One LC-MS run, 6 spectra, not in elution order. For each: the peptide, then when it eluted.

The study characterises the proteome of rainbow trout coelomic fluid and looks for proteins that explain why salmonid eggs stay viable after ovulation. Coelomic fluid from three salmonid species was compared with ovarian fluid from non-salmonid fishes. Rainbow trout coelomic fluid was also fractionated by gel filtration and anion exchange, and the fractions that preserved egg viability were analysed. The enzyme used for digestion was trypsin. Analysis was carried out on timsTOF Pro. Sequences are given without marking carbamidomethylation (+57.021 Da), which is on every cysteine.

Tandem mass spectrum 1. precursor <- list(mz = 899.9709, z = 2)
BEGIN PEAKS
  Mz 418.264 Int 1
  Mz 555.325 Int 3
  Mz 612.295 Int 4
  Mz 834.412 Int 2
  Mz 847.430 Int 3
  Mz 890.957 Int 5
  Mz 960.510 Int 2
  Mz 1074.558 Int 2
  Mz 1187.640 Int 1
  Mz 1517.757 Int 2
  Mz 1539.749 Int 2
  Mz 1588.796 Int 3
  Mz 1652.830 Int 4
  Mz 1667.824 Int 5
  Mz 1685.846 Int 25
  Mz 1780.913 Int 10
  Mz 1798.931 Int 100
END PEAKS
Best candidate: IPATNDLNLYEHTGLK
P(correct): 0.99
Fragment matches:
* 1798.931 = parent
* 1685.846 = y15
* 1667.824 = y15-18
* 890.957 = parent-18^2
* 1652.830 = b15
* 612.295 = b6
* 555.325 = y5
* 847.430 = y7
* 1588.796 = y14
* 1517.757 = y13
* 834.412 = y15-18^2
* 1539.749 = b14
* 960.510 = y8
* 1074.558 = y9
* 418.264 = y4
* 1187.640 = y10
Elution time: 54.5 minutes

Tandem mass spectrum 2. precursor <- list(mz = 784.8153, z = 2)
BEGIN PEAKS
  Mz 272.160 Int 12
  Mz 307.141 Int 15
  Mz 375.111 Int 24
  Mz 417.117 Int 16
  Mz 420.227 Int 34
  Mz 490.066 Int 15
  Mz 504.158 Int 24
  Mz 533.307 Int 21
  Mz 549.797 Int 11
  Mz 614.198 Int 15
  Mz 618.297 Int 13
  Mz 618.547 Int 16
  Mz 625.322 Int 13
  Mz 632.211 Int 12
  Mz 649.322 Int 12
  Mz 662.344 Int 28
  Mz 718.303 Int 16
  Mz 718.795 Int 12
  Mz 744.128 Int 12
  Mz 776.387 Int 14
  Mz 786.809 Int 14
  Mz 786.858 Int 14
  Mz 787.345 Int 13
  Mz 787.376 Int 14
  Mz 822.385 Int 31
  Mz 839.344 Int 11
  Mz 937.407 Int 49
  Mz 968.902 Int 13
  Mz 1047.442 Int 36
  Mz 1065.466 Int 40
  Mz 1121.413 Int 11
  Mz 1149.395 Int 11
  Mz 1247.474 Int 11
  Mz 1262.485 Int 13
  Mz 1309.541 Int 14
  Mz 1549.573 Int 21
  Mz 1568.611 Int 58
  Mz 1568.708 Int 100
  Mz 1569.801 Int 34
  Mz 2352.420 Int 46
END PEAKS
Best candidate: DGSDEQDCELLCK
P(correct): 0.99
Fragment matches:
* 1568.611 = parent
* 937.407 = y7
* 1065.466 = y8
* 1047.442 = y8-18
* 420.227 = y3
* 822.385 = y6
* 662.344 = y5
* 375.111 = b4
* 504.158 = b5
* 533.307 = y4
* 718.303 = y12-18^2
* 307.141 = y2
* 614.198 = b6-18
* 1309.541 = y10
* 1262.485 = b11
* 718.795 = y12-17^2
* 632.211 = b6
* 1149.395 = b10
Elution time: 33.9 minutes

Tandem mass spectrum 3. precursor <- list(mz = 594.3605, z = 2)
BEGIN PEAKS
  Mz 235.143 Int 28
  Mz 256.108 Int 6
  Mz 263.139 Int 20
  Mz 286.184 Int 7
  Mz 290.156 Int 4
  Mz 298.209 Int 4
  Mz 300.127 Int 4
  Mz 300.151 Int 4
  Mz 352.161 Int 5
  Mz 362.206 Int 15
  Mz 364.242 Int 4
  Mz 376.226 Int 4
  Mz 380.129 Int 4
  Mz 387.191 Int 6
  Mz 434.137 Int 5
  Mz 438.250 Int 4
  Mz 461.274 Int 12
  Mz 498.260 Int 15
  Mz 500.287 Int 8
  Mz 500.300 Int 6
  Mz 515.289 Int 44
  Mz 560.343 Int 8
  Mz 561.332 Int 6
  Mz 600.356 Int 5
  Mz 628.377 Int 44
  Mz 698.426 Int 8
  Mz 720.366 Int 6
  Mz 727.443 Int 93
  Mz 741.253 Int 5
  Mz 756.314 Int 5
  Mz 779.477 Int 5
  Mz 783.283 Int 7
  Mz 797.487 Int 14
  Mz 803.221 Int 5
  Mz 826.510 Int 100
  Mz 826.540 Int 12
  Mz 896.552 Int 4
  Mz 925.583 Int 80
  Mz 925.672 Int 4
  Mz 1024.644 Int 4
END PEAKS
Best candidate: YVVVVIPDRK
P(correct): 0.99
Fragment matches:
* 826.510 = y7
* 727.443 = y6
* 925.583 = y8
* 628.377 = y5
* 515.289 = y4
* 235.143 = a2
* 263.139 = b2
* 362.206 = b3
* 498.260 = y4-17
* 461.274 = b4
* 560.343 = b5
* 286.184 = y2-17
* 1024.644 = y9
* 298.209 = VVV internal
Elution time: 39.2 minutes

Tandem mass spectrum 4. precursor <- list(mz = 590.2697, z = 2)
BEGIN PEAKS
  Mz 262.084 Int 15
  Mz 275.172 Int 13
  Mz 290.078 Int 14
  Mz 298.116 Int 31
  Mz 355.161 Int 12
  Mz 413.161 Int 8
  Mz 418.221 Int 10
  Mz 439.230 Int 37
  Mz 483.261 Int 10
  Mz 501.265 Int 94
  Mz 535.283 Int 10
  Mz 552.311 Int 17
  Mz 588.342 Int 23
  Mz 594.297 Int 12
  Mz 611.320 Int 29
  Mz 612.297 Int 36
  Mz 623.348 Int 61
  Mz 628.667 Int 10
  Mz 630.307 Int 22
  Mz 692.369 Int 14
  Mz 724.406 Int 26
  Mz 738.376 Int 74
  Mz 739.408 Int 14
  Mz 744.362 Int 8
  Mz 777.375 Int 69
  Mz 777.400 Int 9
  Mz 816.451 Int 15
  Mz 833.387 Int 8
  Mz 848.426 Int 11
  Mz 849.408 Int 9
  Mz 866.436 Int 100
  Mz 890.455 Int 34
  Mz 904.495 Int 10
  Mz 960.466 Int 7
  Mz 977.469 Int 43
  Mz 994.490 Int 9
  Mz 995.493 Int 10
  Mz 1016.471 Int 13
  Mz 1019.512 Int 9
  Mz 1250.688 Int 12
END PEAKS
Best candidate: CEIFEPEGAK
P(correct): 0.99
Fragment matches:
* 501.265 = y5
* 777.375 = y7
* 612.297 = y6-18
* 890.455 = y8
* 630.307 = y6
* 262.084 = a2
* 290.078 = b2
* 275.172 = y3
* 355.161 = PEGA internal
* 483.261 = y5-18
* 1019.512 = y9
Elution time: 32.8 minutes

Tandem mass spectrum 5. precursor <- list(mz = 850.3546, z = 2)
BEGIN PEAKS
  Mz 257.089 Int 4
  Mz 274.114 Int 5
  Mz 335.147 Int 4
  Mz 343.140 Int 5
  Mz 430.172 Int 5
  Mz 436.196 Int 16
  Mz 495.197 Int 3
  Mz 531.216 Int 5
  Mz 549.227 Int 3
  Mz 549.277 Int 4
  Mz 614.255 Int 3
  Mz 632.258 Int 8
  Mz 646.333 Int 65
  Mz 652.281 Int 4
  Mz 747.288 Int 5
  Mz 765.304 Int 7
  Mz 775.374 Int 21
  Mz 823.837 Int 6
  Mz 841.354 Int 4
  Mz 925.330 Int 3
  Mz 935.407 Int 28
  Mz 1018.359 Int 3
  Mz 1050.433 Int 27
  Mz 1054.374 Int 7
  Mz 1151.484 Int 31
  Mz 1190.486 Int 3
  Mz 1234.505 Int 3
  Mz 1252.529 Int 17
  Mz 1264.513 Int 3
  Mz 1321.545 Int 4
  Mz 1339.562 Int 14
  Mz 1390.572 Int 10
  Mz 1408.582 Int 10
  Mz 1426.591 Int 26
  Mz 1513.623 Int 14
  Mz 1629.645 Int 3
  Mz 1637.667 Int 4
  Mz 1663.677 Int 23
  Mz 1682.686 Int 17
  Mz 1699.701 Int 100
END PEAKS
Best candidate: WSSSTTDCEPITCR
P(correct): 0.99
Fragment matches:
* 1699.701 = parent
* 646.333 = y5
* 1151.484 = y9
* 935.407 = y7
* 1050.433 = y8
* 1426.591 = y12
* 775.374 = y6
* 1252.529 = y10
* 436.196 = y3
* 1339.562 = y11
* 1513.623 = y13
* 1408.582 = y12-18
* 765.304 = b7
* 1054.374 = b9
* 747.288 = b7-18
* 274.114 = b2
* 531.216 = b5-18
* 343.140 = b3-18
* 430.172 = b4-18
* 841.354 = parent-18^2
* 335.147 = y2
* 1321.545 = y11-18
* 549.277 = y4
* 1264.513 = b11
* 549.227 = b5
* 925.330 = b8
* 1234.505 = y10-18
Elution time: 33.1 minutes

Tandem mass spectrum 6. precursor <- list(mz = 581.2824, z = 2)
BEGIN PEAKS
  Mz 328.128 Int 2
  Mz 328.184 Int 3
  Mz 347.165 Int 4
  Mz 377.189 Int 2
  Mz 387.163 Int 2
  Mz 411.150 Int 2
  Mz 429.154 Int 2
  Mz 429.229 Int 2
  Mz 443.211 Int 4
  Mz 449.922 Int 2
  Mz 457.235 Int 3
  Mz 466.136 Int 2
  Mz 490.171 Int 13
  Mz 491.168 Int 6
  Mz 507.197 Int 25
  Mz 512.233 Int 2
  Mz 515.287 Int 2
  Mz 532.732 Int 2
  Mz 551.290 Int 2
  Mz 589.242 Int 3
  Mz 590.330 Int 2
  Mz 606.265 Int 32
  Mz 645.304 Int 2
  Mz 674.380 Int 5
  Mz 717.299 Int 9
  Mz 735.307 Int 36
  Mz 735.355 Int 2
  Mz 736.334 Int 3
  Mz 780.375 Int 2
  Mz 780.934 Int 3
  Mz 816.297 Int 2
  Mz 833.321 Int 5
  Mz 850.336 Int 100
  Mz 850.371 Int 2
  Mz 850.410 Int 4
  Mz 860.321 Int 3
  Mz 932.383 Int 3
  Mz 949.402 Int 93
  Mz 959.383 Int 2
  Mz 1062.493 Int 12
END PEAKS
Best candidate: VLVDEVCGDR
P(correct): 0.99
Fragment matches:
* 850.336 = y7
* 949.402 = y8
* 735.307 = y6
* 606.265 = y5
* 507.197 = y4
* 490.171 = y4-17
* 1062.493 = y9
* 717.299 = y6-18
* 443.211 = VDEV internal
* 347.165 = y3
* 328.184 = LVD internal
* 932.383 = y8-17
* 589.242 = y5-17
Elution time: 32.5 minutes